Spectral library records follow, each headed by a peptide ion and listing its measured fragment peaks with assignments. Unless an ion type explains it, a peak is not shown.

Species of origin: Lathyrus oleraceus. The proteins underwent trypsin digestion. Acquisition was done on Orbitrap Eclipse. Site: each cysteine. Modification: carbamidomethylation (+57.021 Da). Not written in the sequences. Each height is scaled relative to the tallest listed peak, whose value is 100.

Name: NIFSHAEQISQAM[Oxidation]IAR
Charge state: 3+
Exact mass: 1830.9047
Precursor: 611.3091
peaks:
110.0711 10% Imm-H
120.0807 18% Imm-F
175.1191 17% y1
200.1394 100% a2
216.0984 9% int SQ
228.1344 19% b2
245.1288 25% y4-NH3^2
246.1566 11% y2
354.1569 7% int FSH-H2O
359.2405 14% y3
372.1675 12% int FSH
442.2786 10% y4-CH4SO
443.2046 10% int FSHA
506.2762 19% y4
513.3156 38% y5-CH4SO
577.3141 50% y5
641.3737 29% y6-CH4SO
653.8465 9% y12-CH4SO^2
670.3310 12% b6
685.8479 19% y12^2
705.3721 45% y6
728.4060 65% y7-CH4SO
770.8965 13% y14-CH4SO^2
775.3778 12% y7-NH3
792.4042 90% y7
793.8894 8% b14^2
794.3830 14% y14-NH3^2
799.3757 31% b7
802.8976 41% y14^2
841.4911 12% y8-CH4SO
899.4334 7% a8
905.4861 19% y8
910.4075 10% b8-NH3
927.4323 84% b8
969.5424 8% y9-CH4SO
1033.5460 10% y9
1040.5127 12% b9
1098.5868 9% y10-CH4SO
1109.5321 9% b10-H2O
1162.5897 11% y10
1169.6260 12% y11-CH4SO
1233.6251 11% y11
Probability: 99%

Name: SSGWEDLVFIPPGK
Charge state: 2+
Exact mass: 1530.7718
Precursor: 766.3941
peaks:
120.0805 3% Imm-F
147.1127 1% y1
159.0912 8% Imm-W
204.1339 2% y2
214.0820 2% b3-H2O
216.1130 3% int GW-CO
244.1078 4% int GW
283.1767 2% y3-H2O
301.1872 14% y3
316.1295 1% int WE
328.1869 2% int DLV
331.1399 1% int SGW
373.1518 1% int GWE
380.2299 4% y4-H2O
390.1777 5% a4
398.2402 100% y4
400.1592 1% b4-H2O
418.1722 2% b4
431.1551 1% int WED
460.1837 1% int SGWE
475.2549 2% int DLVF
488.1784 1% int GWED
511.3248 4% y5
529.2029 1% b5-H2O
547.2161 2% b5
644.2322 3% b6-H2O
658.3931 5% y6
662.2416 2% b6
747.3294 2% a7
757.3170 3% b7-H2O
757.4605 6% y7
775.3256 3% b7
846.4045 1% a8
856.3844 2% b8-H2O
870.5416 3% y8
874.3958 4% b8
985.5707 4% y9
1003.4505 2% b9-H2O
1021.4623 4% b9
1114.6121 6% y10
1134.5492 2% b10
Probability: 99%

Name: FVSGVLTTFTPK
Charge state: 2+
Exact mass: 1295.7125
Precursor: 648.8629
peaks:
120.0806 72% Imm-F
129.1017 12% y1-H2O
130.0858 7% y1-NH3
147.1124 11% y1
187.1082 5% int VS
187.1439 5% int LT-CO
199.1075 4% int TP
215.1383 3% int LT
219.1492 100% a2
226.1185 5% int VSG-H2O
244.1297 7% int VSG
244.1656 23% y2
247.1440 21% b2
345.2143 9% y3
357.2153 4% int SGVL
391.1971 7% b4
593.3296 10% y5
694.3756 24% y6
807.4567 35% y7
963.5500 19% y9
1032.5671 8% y10-H2O
1050.5819 96% y10
Probability: 99%